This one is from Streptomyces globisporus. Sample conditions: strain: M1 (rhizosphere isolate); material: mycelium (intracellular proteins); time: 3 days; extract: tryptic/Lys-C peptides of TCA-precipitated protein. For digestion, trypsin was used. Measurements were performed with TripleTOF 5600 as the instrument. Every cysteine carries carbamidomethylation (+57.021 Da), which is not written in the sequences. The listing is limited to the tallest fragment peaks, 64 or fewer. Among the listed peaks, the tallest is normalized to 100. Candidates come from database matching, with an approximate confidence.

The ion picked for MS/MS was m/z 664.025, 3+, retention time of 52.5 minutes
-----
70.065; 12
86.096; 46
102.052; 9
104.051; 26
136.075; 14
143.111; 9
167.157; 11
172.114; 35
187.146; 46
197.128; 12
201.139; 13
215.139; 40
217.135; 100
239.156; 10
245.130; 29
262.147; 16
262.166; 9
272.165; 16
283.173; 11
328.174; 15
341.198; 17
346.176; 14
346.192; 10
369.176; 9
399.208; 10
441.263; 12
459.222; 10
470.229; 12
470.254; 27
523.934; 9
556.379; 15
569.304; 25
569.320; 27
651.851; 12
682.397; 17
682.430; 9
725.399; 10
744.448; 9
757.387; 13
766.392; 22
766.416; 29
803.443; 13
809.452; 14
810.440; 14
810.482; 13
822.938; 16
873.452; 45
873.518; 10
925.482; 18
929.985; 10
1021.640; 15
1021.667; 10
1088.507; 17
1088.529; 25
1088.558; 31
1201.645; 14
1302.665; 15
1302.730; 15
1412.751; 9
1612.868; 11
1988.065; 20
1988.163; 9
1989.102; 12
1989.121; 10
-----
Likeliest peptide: MLTITQTLYDQIVAHSR (fairly confident, 90%)
Modified residues: none
Chemical formula: C87H144N24O27S
Explained intensity: 50%
Residues the ladder does not order: M1-L2, T5-Q6, D10-Q11, S16-R17
Explained peaks: 217.135 a_2 | 86.096 immonium L/I | 873.452 y_15(2+) | 215.139 int. LT | 1088.558 y_9 | 245.130 b_2 | 569.320 y_5 | 470.254 y_4 | 104.051 immonium M | 766.392 y_13(2+) | 925.482 y_8 | 682.397 y_6 | 262.147 y_2 | 822.938 y_14(2+) | 328.174 b_3-18 | 1302.665 y_11 | 1201.645 y_10 | 346.176 b_3 | 136.075 immonium Y | 757.387 y_13-18(2+) | 197.128 int. LT-18 | 651.851 y_11(2+) | 399.208 y_3 | 1412.751 y_12-18